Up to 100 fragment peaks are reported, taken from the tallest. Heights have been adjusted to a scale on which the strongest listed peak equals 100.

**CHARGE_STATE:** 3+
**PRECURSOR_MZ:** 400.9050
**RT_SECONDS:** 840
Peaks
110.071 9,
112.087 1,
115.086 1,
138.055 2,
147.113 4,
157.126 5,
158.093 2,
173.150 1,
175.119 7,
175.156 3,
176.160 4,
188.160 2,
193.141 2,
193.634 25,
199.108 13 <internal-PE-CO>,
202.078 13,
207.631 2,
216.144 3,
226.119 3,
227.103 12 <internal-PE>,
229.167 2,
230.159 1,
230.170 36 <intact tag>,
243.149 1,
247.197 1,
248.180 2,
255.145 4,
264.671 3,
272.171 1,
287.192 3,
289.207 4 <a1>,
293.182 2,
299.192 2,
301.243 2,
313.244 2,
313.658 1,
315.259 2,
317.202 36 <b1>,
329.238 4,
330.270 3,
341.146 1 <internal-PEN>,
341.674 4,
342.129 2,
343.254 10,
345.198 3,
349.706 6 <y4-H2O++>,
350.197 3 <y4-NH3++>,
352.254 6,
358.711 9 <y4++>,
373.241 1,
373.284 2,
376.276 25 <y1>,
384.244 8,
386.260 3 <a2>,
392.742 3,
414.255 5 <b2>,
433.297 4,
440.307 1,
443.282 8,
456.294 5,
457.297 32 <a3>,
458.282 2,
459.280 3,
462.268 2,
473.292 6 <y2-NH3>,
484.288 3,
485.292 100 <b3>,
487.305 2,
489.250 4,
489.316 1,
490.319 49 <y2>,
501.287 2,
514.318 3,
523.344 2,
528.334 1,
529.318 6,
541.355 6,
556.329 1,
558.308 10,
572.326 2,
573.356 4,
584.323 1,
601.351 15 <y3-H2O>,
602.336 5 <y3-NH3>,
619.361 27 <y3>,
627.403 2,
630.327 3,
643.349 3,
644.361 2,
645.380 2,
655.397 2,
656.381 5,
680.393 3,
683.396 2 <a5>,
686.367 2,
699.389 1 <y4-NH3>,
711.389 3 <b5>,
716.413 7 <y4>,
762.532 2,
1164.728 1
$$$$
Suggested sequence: [+229.1629]-SPAPENK[+229.1629] (prob. 0.99)
Intensity explained: 60%
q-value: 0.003
Order taken from the database: none

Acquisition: Organism of origin: Chryseobacterium sp. P567. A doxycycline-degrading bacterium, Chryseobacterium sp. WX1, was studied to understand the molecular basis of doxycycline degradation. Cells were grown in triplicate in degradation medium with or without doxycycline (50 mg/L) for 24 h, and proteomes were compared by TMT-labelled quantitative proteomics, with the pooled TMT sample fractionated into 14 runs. Recorded for this sample: strain: WX1; material: cells; time: 24 h; medium: doxycycline degradation medium. Proteolysis: trypsin. Mass spectrometer Orbitrap Exploris 480, fragmentation HCD.